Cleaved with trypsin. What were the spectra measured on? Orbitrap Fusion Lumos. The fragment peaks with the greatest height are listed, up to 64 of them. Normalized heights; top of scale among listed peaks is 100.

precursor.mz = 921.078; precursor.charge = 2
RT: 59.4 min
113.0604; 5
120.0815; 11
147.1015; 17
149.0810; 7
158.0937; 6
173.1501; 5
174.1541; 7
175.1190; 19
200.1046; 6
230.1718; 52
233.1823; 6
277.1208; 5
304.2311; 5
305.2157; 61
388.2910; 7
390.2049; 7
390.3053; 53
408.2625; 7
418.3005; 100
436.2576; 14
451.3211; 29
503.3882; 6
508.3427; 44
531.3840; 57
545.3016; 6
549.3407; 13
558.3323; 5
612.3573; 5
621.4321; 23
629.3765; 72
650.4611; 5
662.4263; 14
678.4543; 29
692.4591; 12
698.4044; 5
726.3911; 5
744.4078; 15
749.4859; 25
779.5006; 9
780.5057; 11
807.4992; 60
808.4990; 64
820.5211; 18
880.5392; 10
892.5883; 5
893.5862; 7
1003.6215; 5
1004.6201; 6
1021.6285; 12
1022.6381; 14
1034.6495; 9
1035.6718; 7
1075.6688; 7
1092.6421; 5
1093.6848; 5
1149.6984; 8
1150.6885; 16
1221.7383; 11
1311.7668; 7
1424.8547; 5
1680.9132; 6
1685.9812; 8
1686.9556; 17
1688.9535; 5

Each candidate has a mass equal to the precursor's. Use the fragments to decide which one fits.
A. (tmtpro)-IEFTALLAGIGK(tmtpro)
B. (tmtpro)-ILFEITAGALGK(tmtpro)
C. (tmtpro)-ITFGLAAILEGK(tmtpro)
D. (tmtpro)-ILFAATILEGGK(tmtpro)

Pick B, (tmtpro)-ILFEITAGALGK(tmtpro). Matched b and y ions stand at 7 for A, 13 for B, 3 for C and 11 for D.

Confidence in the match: 99%
Explained peaks: imm F at 120.0815, int AGA at 200.1046, int FE at 277.1208, intact tag at 305.2157, int LFE at 390.2049, a1 at 390.3053, b1 at 418.3005, y1 at 451.3211, a2 at 503.3882, y2 at 508.3427, b2 at 531.3840, y3 at 621.4321, a3 at 650.4611, b3 at 678.4543, y4 at 692.4591, y5 at 749.4859, a4 at 779.5006, b4 at 807.4992, y6 at 820.5211, b6-H2O at 1003.6215, b6 at 1021.6285, b6 13C at 1022.6381, y8 at 1034.6495, b8 at 1149.6984